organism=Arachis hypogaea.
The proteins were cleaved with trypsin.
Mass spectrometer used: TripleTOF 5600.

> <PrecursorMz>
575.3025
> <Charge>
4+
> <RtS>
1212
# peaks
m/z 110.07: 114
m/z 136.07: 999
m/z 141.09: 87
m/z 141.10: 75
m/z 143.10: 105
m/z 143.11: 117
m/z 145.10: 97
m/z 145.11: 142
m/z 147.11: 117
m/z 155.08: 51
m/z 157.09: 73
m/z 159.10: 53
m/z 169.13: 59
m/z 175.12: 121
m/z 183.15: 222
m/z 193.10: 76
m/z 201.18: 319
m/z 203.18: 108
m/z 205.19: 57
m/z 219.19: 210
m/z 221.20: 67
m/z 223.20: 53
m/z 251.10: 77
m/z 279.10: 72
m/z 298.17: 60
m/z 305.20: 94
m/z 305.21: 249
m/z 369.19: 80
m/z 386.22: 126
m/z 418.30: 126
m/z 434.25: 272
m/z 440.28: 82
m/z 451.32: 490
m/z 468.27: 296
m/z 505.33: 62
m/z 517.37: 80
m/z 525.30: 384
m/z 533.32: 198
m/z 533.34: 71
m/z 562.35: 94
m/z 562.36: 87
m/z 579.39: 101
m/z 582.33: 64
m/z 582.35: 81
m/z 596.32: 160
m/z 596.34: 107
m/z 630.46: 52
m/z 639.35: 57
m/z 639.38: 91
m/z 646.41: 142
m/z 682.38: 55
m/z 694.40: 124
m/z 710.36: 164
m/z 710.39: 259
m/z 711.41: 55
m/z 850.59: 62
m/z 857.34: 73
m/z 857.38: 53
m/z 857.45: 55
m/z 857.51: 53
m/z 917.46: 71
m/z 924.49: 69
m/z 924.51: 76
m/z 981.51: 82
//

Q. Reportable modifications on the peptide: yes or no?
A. Yes, an iTRAQ 8-plex tag on the N-terminus and an iTRAQ 8-plex tag on K15.

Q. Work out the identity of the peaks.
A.
  136.07 Y immonium
  440.28 a1
  451.32 y1
  468.27 b1
  525.30 b2
  562.35 y2-NH3
  579.39 y2
  596.34 b3
  682.38 a4
  694.40 y3
  710.39 b4
  857.45 y4
  924.49 b6
  981.51 b7

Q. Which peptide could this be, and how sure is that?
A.
- [iTRAQ8plex]-YGANVDGYSPIYDQK[iTRAQ8plex] (very high)

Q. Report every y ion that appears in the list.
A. y1, y2, y3 and y4.

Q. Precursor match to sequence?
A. Computed m/z 575.3020, giving +0.9 ppm error.